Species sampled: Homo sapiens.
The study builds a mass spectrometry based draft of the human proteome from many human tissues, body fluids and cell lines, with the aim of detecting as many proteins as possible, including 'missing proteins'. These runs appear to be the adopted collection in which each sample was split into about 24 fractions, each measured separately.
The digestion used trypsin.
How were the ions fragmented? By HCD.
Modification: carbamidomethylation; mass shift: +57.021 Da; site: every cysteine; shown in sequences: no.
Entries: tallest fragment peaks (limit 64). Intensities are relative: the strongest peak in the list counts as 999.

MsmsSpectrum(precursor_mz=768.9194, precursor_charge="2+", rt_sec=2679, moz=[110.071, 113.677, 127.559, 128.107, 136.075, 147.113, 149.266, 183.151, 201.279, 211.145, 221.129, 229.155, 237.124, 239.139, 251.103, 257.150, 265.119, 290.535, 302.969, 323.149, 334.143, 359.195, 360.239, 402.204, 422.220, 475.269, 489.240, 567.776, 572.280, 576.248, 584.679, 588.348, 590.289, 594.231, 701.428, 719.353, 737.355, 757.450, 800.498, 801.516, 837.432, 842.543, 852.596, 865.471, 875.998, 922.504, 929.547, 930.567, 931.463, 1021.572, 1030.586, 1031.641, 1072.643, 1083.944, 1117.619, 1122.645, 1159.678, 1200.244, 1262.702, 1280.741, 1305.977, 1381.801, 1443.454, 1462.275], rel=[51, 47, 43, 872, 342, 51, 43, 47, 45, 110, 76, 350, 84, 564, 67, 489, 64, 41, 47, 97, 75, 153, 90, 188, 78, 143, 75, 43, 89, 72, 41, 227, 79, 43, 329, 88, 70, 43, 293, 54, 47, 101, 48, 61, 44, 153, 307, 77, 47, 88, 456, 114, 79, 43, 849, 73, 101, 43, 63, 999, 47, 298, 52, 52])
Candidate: (ac)-LTYSTEVLLDRGK
Estimated confidence: 99%
Alternatives: none found
Modifications: acetylation on the N-terminus
Formula: C68H113N17O23
Explained intensity: 59%
From protein: Microsomal triglyceride transfer protein large subunit (MTTP, P55157)
Position in protein: 36-48
Taxon: Homo sapiens
Fragment annotation: 128.107 [a1] | 136.075 [Imm-Y] | 147.113 [y1] | 229.155 [a2] | 237.124 [int TY-CO] | 239.139 [b2-H2O] | 251.103 [int YS] | 257.150 [b2] | 265.119 [int TY] | 360.239 [y3] | 402.204 [b3-H2O] | 475.269 [y4] | 489.240 [b4-H2O] | 588.348 [y5] | 590.289 [b5-H2O] | 701.428 [y6] | 800.498 [y7] | 929.547 [y8] | 931.463 [b8-H2O] | 1030.586 [y9] | 1117.619 [y10]